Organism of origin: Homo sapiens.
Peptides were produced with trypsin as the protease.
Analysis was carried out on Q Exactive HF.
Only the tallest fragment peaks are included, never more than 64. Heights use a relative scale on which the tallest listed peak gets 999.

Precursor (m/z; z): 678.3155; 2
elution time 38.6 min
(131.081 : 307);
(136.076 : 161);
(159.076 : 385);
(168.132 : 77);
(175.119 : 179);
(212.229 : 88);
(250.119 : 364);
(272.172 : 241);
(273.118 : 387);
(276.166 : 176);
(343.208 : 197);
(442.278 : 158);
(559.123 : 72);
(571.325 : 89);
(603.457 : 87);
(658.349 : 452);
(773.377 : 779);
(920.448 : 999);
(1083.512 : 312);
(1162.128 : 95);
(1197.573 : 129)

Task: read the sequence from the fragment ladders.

At charge 2+, a precursor m/z of 678.3155 gives a neutral mass of 1354.616 Da.

y ions read from the C-terminal end; the starting point is water plus a proton (19.018):
y1 175.119: +156.101 = R
y2 272.172: +97.053 = P
y3 343.208: +71.036 = A
y4 442.278: +99.070 = V
y5 571.325: +129.047 = E
y6 658.349: +87.024 = S
y7 773.377: +115.028 = D
y8 920.448: +147.071 = F
y9 1083.512: +163.064 = Y
The last y ion falls 272.11 short of MH+, which corresponds to residues left unassigned

b series, reading in from the N-terminus, initial value a proton (1.007):
b2 159.076: +158.069 = a gap consistent with A + S, or G + T
b3 273.118: +114.042 = N

Result: [gap 158.069]NYFDSEVAPR, incomplete where a mass is shown.

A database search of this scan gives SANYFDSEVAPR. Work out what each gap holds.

158.069: SA, 158.069 by calculation
Total: 1354.615 Da calculated, 1354.616 Da from the precursor.

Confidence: 99%
Matched peaks: 131.081: a2, 136.076: Imm-Y, 159.076: b2, 175.119: y1, 272.172: y2, 273.118: b3, 343.208: y3, 442.278: y4, 571.325: y5, 658.349: y6, 773.377: y7, 920.448: y8, 1083.512: y9